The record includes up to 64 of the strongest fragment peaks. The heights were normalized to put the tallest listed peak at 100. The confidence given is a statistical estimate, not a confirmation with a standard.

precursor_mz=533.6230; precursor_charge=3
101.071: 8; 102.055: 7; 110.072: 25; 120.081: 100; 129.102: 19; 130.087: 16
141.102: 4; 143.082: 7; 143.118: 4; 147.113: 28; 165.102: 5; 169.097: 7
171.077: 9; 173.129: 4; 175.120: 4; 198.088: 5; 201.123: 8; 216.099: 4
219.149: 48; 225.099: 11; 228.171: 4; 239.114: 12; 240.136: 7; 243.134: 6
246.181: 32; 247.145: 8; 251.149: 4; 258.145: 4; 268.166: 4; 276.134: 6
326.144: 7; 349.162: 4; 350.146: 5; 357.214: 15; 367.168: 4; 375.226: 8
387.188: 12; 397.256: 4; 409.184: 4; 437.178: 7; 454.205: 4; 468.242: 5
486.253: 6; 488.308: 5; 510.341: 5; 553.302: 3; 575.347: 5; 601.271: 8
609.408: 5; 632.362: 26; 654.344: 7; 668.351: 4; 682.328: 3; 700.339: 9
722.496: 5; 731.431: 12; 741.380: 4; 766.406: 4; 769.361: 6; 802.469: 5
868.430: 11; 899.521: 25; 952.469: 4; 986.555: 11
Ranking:
  VFQTHSPAVGSIEVK - confident
PTMs: none; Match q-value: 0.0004; Observed mass: 1597.847 Da; Stretches of unproven order: V1-F2, Q3-H5, G10-S11
Assigned peaks: Imm-Q (101.071), Imm-E (102.055), Imm-H (110.072), Imm-F (120.081), y1-H2O (129.102), y1-NH3 (130.087), int. PA-CO (141.102), y1 (147.113), int. PA (169.097), int. SI-CO (173.129), int. SI (201.123), a2 (219.149), int. HS (225.099), y2-H2O (228.171), int. TH (239.114), int. GSI-H2O (240.136), int. IE (243.134), y2 (246.181), b2 (247.145), int. GSI (258.145), int. PAV (268.166), int. FQ (276.134), int. THS (326.144), y3-H2O (357.214), y3 (375.226), int. GSIE (387.188), int. QTHS (454.205), y4 (488.308), y11-H2O 2+ (553.302), y6 (632.362), b6-H2O (682.328), b6 (700.339), y7 (731.431), y8 (802.469), b8 (868.430), y9 (899.521), y10 (986.555)

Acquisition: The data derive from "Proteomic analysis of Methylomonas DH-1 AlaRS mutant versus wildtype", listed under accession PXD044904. The sample was obtained from Methylomonas sp. Sample conditions: strain: DH-1; material: cells; medium: nitrate mineral salts medium with 20% methane. Proteolysis: trypsin. The measurements used Q Exactive Plus as the mass spectrometer and HCD for fragmentation.